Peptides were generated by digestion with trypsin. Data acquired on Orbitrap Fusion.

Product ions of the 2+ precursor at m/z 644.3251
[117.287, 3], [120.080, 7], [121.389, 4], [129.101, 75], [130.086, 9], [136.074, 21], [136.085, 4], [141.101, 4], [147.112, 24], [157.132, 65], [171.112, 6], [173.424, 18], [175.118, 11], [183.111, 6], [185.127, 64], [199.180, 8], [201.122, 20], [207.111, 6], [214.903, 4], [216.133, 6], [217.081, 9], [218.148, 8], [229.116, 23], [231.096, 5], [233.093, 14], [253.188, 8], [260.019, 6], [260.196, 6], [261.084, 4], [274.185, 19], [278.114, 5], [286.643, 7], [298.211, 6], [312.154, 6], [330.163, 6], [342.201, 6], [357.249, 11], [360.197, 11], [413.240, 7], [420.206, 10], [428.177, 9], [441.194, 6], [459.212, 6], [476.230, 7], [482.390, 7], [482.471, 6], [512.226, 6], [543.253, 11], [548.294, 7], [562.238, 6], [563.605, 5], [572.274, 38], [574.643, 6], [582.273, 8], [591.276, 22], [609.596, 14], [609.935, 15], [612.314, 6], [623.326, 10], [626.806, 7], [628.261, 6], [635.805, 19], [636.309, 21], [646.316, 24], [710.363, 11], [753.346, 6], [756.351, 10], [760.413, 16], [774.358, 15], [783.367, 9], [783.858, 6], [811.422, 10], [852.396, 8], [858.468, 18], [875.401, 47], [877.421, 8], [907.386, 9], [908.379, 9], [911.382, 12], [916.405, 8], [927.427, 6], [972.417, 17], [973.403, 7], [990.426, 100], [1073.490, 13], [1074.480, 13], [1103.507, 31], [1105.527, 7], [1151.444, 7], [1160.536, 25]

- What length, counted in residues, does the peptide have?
  Length: 12 residues.

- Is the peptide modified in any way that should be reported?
  Modifications to report: none.

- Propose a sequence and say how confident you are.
  ALIDTEPQSDAK
How sure: 99%

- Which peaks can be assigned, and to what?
  990.426 [y9] | 129.101 [y1-H2O] | 157.132 [a2] | 185.127 [b2] | 875.401 [y8] | 1103.507 [y10] | 147.112 [y1] | 636.309 [precursor-NH3^2 M+1] | 201.122 [y2-NH3] | 635.805 [precursor-NH3^2] | 972.417 [y9-H2O] | 774.358 [y7] | 543.253 [y10-H2O^2] | 756.351 [y7-H2O] | 420.206 [y4] | 130.086 [y1-NH3] | 428.177 [int PQSD] | 218.148 [y2] | 413.240 [b4] | 973.403 [y9-NH3] | 298.211 [b3] | 342.201 [int LID] | 330.163 [int IDT] | 312.154 [int IDT-H2O]